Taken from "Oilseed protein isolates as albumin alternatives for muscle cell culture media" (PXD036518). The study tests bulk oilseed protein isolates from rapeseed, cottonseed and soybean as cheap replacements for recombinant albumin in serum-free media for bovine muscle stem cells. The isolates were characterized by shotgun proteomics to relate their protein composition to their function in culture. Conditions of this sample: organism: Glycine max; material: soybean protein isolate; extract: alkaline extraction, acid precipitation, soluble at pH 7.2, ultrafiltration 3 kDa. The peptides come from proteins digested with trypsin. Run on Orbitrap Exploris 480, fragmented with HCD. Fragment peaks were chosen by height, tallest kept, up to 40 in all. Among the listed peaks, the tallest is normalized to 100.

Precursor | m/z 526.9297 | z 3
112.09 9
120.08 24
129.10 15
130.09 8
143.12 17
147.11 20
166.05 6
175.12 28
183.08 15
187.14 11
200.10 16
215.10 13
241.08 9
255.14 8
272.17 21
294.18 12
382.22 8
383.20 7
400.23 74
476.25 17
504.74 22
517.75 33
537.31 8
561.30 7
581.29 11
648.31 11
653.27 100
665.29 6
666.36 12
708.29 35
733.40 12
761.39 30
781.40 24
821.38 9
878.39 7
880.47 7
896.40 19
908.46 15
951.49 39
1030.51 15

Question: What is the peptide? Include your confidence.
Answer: {"AQEEGIGIDESKFR": "almost certain, 99%"}

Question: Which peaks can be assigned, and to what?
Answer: 951.49 y8, 175.12 y1, 120.08 Imm-F, 896.40 b9-NH3, 476.25 y8^2, 200.10 b2, 183.08 b2-NH3, 666.36 y5, 112.09 Imm-R-NH3, 537.31 y4, 561.30 y10^2

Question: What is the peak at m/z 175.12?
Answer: The peak at m/z 175.12 is assigned to y1, which represents the last residue (R), charge 1+.

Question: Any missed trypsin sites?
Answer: Count: 1. Location: after K12.